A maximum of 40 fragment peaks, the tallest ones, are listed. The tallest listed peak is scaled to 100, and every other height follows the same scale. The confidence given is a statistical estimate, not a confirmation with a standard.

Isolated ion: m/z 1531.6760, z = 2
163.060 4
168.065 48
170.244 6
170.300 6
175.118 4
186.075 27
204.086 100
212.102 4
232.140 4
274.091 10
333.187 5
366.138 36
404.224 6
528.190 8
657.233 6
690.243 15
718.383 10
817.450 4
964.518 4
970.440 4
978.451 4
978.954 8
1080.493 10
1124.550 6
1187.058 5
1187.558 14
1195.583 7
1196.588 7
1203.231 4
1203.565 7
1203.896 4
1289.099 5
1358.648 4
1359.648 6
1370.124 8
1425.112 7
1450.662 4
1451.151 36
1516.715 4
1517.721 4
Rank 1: ITPNNNGTYAC(+57.02)FVSNLATGR, glycosylated (about 892 Da of glycan, composition uncertain)
Probability correct: 0.90
Ion assignments: HexNAc (204.086) | HexNAc-2H2O (168.065) | HexHexNAc (366.138) | HexNAc-H2O (186.075) | Y1^2 iso1 (1187.558) | y7 (718.383) | y18^2 iso1 (978.954) | Hex2HexNAc (528.190) | y11 iso1 (1196.588) | y11 (1195.583) | y10 (1124.550) | y12 iso1 (1359.648) | y4 (404.224) | y3 (333.187) | Y1^2 (1187.058) | y18^2 (978.451) | y14 iso1 (1517.721) | y2 (232.140) | y9 (964.518) | y12 (1358.648) | Y4^2 (1450.662) | y14 (1516.715) | internal PN (212.102) | y1 (175.118) | y8 (817.450)

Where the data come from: For digestion, trypsin was used. Note that fragmentation was by HCD.